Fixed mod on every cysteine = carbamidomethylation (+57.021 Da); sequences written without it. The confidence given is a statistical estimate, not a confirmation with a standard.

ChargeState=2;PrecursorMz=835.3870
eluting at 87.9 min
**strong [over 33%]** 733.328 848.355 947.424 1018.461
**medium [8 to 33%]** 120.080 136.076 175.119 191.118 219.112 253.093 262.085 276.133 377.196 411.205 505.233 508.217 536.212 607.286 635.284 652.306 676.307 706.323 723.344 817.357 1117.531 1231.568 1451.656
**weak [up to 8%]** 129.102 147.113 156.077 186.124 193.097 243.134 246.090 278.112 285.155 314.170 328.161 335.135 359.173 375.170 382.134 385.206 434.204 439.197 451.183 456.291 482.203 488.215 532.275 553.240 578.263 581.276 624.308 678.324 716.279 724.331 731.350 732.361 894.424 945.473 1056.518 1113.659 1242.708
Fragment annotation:
175.119  y1
377.196  y3
676.307  y6
733.328  y7
848.355  y8
947.424  y9
1018.461  y10
1117.531  y11
1231.568  y12
1451.656  y14
219.112  b2
276.133  b3
439.197  b4
553.240  b5
652.306  b6
723.344  b7
607.286  y12-H2O^2
536.212  b5-NH3
635.284  b6-NH3
706.323  b7-NH3
191.118  a2
411.205  a4
278.112  internal-YN
285.155  internal-NVA
335.135  internal-GYN
385.206  internal-VAVD
434.204  internal-GYNV
482.203  internal-FGYN
120.080  immonium F
136.076  immonium Y
Possible sequences:
- AFGYNVAVDGPSDAMR (0.99)
Mods: none
Elemental formula: C72H108N20O24S
Precursor mass error: +1.7 ppm
Intensity explained: 74%
Backbone bonds with an ion: 11 of 15
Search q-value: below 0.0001
Precursor neutral mass: 1668.759 Da
Order taken from the database: A1-F2, P11-D13, A14-M15

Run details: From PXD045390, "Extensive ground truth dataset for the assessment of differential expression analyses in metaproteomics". Digestion was done with trypsin. Run on Orbitrap Exploris 480, fragmented with HCD.